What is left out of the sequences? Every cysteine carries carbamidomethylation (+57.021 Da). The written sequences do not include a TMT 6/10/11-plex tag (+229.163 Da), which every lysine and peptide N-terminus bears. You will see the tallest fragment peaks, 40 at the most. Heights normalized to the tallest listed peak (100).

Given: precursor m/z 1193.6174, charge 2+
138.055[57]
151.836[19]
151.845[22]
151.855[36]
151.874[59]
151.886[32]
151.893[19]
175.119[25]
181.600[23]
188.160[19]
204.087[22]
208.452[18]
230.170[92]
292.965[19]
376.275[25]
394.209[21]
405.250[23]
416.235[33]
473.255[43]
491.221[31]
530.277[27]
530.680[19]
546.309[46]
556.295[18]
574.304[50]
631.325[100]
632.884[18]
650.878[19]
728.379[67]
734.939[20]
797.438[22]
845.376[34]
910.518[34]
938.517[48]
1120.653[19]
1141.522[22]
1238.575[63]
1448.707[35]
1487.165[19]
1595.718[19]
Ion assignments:
| m/z | ion |
|---|---|
| 175.119 | y1 +R |
| 491.221 | y5 |
| 845.376 | y9 |
| 1141.522 | y12 +PAQ |
| 1238.575 | y13 +P |
| 1448.707 | y15 +PL |
| 416.235 | b2 +GE |
| 473.255 | b3 +G |
| 574.304 | b4 +T |
| 631.325 | b5 +G |
| 728.379 | b6 +P |
| 938.517 | b8 +PL |
| 556.295 | b4-H2O |
| 546.309 | a4 |
| 910.518 | a8 |
| 394.209 | int(PPAQ) |
| 405.250 | int(PPLP) |
| 230.170 | whole tag |
Top candidate: GEGTGPPLPLPPAQPGAESGGDR
Certainty: almost certain, 99%
Modified residues: only the fixed ones
Calculated monoisotopic mass: 2385.2127 Da
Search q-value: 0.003
Protein match: ATPase family AAA domain-containing protein 3A (Atad3a, Q3KRE0)
Protein's organism: Rattus norvegicus
Measured neutral mass: 2385.220 Da
Order not fixed by the main ion series: G1-E2, P7-L8, P9-L10, P12-Q14, P15-E18, S19-D22

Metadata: Material from Rattus norvegicus was analysed. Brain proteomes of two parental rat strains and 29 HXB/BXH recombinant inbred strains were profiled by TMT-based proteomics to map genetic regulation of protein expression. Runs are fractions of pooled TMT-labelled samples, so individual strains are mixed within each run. Sample details: material: whole brain. The protein sample was treated with trypsin for digestion. Fragment spectra were generated by HCD and measured on Orbitrap Fusion.